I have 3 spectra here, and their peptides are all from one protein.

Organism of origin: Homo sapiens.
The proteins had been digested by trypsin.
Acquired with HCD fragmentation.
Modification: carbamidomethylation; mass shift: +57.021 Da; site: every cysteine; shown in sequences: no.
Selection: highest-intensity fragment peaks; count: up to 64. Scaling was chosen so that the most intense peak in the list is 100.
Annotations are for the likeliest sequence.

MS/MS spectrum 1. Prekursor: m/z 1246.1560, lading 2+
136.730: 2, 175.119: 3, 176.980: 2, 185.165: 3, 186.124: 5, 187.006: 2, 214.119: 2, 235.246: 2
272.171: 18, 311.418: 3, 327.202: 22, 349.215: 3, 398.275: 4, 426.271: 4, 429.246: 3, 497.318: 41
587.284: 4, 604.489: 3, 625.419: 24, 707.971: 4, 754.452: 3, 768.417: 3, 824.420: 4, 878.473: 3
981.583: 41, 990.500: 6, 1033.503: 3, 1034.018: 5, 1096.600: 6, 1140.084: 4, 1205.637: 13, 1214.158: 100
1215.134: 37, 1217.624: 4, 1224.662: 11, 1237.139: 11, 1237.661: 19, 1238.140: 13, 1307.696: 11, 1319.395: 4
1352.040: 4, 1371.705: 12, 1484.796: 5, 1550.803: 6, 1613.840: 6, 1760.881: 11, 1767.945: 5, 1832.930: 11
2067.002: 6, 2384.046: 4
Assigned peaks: 175.119 y1 +R, 272.171 y2 +P, 497.318 y4 +PK, 625.419 y5 +K, 754.452 y6 +E, 981.583 y9 +GGL, 1096.600 y10 +D, 1224.662 y11 +Q, 1371.705 y12 +M[Oxidation], 1484.796 y13 +L, 1613.840 y14 +E, 1760.881 y15 +F, 1033.503 y18^2+ +SFA, 1140.084 y20^2+ +NV, 327.202 b3 +VLN, 426.271 b4 +V, 878.473 b8, 1307.696 y12-CH4SO, 1767.945 y16-CH4SO, 990.500 b9-NH3, 185.165 a2, 398.275 a4, 1214.158 p-CH4SO^2+, 1237.139 p-H2O^2+, 1237.661 p-NH3^2+, 186.124 int NV-CO, 214.119 int NV
Call: VLNVSFAFELM[Oxidation]QDGGLEKPKPR
Certainty: confident, 99%

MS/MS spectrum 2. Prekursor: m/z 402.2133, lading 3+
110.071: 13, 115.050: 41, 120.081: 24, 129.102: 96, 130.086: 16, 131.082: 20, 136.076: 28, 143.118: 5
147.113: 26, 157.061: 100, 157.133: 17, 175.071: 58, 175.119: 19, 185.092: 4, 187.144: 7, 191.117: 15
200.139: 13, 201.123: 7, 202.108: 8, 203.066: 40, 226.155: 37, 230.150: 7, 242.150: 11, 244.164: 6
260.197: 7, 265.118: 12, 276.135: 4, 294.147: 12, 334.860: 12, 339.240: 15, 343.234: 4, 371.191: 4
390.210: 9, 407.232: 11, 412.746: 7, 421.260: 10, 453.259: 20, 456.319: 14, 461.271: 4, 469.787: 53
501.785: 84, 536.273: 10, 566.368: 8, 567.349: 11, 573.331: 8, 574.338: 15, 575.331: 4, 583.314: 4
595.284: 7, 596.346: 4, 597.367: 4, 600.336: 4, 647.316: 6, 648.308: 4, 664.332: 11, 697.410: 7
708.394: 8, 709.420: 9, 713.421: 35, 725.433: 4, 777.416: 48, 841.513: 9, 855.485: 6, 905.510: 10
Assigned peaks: 147.113 y1 +K, 294.147 y2 +M[Oxidation], 407.232 y3 +L, 536.273 y4 +E, 664.332 y5 +Q, 777.416 y6 +L, 905.510 y7 +K, 453.259 y7^2+, 501.785 y8^2+ +P, 334.860 y8^3+, 203.066 b2 +SD, 129.102 y1-H2O, 130.086 y1-NH3, 230.150 y2-CH4SO, 276.135 y2-H2O, 343.234 y3-CH4SO, 390.210 y3-NH3, 600.336 y5-CH4SO, 713.421 y6-CH4SO, 841.513 y7-CH4SO, 421.260 y7-CH4SO^2+, 469.787 y8-CH4SO^2+, 175.071 a2, 339.240 int PKL, 371.191 int LQE, 709.420 int PKLQEL
Call: SDPKLQELM[Oxidation]K
Certainty: confident, 99%

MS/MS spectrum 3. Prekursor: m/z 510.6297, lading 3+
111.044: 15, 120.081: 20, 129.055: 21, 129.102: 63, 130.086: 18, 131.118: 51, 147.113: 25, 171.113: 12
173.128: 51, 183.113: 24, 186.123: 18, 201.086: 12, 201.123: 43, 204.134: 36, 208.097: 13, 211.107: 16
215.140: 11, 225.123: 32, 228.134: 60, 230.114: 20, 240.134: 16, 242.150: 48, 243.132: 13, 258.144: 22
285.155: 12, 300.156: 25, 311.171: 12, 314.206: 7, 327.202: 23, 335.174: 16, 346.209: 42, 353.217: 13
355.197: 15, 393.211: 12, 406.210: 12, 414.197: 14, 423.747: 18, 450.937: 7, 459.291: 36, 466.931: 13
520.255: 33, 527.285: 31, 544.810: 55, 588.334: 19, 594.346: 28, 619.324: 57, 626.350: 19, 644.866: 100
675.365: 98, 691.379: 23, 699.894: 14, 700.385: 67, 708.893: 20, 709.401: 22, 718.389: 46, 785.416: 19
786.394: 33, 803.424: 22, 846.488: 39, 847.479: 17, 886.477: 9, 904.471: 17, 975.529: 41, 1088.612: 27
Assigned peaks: 147.113 y1 +K, 718.389 y6, 846.488 y7 +K, 423.747 y7^2+, 975.529 y8 +E, 1088.612 y9 +L, 544.810 y9^2+, 594.346 y10^2+ +V, 644.866 y11^2+ +T, 708.893 y12^2+ +Q, 242.150 b2 +LQ, 129.102 y1-H2O, 130.086 y1-NH3, 700.385 y6-H2O, 699.894 y12-H2O^2+, 225.123 b2-NH3, 314.206 int TVL, 709.401 y12^2+ isotope
Call: LQTVLEKIN[Deamidated]ETLK
Certainty: confident, 99%
Likely co-fragmented peptide: LNVAEVTQSEIAQK (3+, m/z 510.61): 228.134 b2, 327.202 b3, 346.209 y3, 459.291 y4, 588.334 y5, 626.350 b6, 675.365 y6, 803.424 y7, 904.471 y8

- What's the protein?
  Alpha-parvin (PARVA, Q9NVD7).

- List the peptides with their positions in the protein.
  SDPKLQELMK (90-99), LQTVLEKINETLK (157-169), VLNVSFAFELMQDGGLEKPKPR (324-345).

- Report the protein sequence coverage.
  45 of its 372 residues (12%).